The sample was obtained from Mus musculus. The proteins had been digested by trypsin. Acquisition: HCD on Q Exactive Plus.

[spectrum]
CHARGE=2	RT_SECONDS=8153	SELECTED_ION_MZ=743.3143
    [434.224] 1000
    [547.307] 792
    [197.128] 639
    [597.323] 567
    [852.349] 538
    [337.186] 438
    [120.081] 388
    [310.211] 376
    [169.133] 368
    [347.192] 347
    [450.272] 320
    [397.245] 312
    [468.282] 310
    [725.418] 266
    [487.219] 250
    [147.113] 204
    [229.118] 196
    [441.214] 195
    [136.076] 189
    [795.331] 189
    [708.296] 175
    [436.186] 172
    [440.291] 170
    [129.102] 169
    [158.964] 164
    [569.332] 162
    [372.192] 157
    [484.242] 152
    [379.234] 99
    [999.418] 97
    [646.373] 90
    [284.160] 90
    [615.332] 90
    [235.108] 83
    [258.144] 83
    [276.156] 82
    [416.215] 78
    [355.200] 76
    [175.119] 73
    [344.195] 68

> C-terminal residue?
Lysine, symbol K.

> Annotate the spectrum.
y1 147.113 | y2 276.156 | y3 436.186 | y6 708.296 | y7 795.331 | y8 852.349 | y9 999.418 | b3 372.192 | b4 487.219 | y1-H2O 129.102 | y2-H2O 258.144 | a3 344.195 | Imm-F 120.081

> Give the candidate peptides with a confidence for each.
[Gln->pyro-Glu]-QFLDFGSSNAC[Carbamidomethyl]EK (confidence 0.90)

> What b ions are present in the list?
b3 and b4.

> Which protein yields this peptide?
[Pyruvate dehydrogenase (acetyl-transferring)] kinase isozyme 2, mitochondrial (Pdk2, Q9JK42), residues 35 to 47.

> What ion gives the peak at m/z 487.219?
At m/z 487.219: b4, corresponding to the first 4 residues (QFLD), charge 1+.

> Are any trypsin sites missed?
No, none.